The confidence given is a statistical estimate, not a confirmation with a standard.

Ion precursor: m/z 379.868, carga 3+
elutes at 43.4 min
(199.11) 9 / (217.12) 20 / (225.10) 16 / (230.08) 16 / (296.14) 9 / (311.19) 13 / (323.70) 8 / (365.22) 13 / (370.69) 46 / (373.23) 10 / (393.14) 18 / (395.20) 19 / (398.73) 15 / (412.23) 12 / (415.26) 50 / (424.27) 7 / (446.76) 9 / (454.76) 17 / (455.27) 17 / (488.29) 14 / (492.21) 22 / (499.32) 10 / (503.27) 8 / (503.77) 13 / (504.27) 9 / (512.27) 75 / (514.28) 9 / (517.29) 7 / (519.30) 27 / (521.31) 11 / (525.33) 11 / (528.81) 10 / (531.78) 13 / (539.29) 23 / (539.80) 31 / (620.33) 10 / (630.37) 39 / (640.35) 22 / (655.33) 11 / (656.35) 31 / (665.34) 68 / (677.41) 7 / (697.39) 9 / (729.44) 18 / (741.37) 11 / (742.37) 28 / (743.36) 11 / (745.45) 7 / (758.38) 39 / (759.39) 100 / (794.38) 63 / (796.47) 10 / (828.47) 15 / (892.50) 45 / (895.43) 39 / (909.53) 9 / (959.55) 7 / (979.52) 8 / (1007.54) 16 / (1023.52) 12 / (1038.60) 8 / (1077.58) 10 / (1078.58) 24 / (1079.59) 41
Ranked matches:
  DNYVRETKL	almost certain
Molecular formula: C49H80N14O17
Bond coverage: 8 of 8
Precursor neutral mass: 1136.582 Da
Assignments: {"y(5)^2": 323.70, "y(6)": 745.45, "y(6)^2": 373.23, "y(7)^2": 454.76, "z(5)": 630.37, "z(6)": 729.44, "z(6)^2": 365.22, "z(7)": 892.50, "z(7)^2": 446.76, "z(8)^2": 503.77, "b(2)": 230.08, "b(3)": 393.14, "b(4)": 492.21, "c(5)": 665.34, "c(6)": 794.38, "c(7)": 895.43, "c(8)": 1023.52, "c(8)^2": 512.27, "y(8)-NH3^2": 503.27, "z(8)+H": 1007.54}

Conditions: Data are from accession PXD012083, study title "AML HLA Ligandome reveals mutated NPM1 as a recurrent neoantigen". Species sampled: Homo sapiens. Keep in mind that nobody digested this sample with a protease before measuring it. The technique used to fragment the peptides was EThcD.